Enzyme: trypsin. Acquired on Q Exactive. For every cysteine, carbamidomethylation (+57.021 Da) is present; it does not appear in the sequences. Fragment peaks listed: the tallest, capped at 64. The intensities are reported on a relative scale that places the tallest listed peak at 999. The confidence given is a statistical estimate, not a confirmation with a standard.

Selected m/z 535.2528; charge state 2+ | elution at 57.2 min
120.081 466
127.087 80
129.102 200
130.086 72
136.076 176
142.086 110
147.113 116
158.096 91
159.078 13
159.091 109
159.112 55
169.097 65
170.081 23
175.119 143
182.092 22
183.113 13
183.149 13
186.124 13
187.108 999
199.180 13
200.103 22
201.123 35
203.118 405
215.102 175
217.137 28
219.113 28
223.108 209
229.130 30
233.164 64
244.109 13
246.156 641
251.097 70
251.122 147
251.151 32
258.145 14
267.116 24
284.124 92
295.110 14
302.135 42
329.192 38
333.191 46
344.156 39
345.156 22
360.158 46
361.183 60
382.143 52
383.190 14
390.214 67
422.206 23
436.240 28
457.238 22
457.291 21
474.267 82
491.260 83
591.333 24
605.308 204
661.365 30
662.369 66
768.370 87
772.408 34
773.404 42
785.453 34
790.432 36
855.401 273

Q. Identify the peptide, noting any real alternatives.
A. {"DVSYMLDAR": "near certain, 99%"}

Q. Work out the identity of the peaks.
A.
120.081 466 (unassigned)
127.087 80 (unassigned)
129.102 200 (unassigned)
130.086 72 (unassigned)
136.076 176 (immonium Y)
142.086 110 (unassigned)
147.113 116 (unassigned)
158.096 91 (unassigned)
159.078 13 (unassigned)
159.091 109 (unassigned)
159.112 55 (unassigned)
169.097 65 (unassigned)
170.081 23 (unassigned)
175.119 143 (y1)
182.092 22 (unassigned)
183.113 13 (unassigned)
183.149 13 (unassigned)
186.124 13 (unassigned)
187.108 999 (a2)
199.180 13 (unassigned)
200.103 22 (unassigned)
201.123 35 (unassigned)
203.118 405 (unassigned)
215.102 175 (b2)
217.137 28 (unassigned)
219.113 28 (unassigned)
223.108 209 (unassigned)
229.130 30 (y2-NH3)
233.164 64 (unassigned)
244.109 13 (unassigned)
246.156 641 (y2)
251.097 70 (unassigned)
251.122 147 (unassigned)
251.151 32 (unassigned)
258.145 14 (unassigned)
267.116 24 (int YM-CO)
284.124 92 (b3-H2O)
295.110 14 (int YM)
302.135 42 (b3)
329.192 38 (unassigned)
333.191 46 (unassigned)
344.156 39 (y3-NH3)
345.156 22 (unassigned)
360.158 46 (int MLD)
361.183 60 (y3)
382.143 52 (int SYM)
383.190 14 (unassigned)
390.214 67 (unassigned)
422.206 23 (unassigned)
436.240 28 (unassigned)
457.238 22 (y4-NH3)
457.291 21 (unassigned)
474.267 82 (y4)
491.260 83 (unassigned)
591.333 24 (unassigned)
605.308 204 (y5)
661.365 30 (unassigned)
662.369 66 (unassigned)
768.370 87 (y6)
772.408 34 (unassigned)
773.404 42 (unassigned)
785.453 34 (unassigned)
790.432 36 (unassigned)
855.401 273 (y7)

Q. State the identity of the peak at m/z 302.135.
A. It is b3 at m/z 302.135: the first 3 residues (DVS), charge 1+.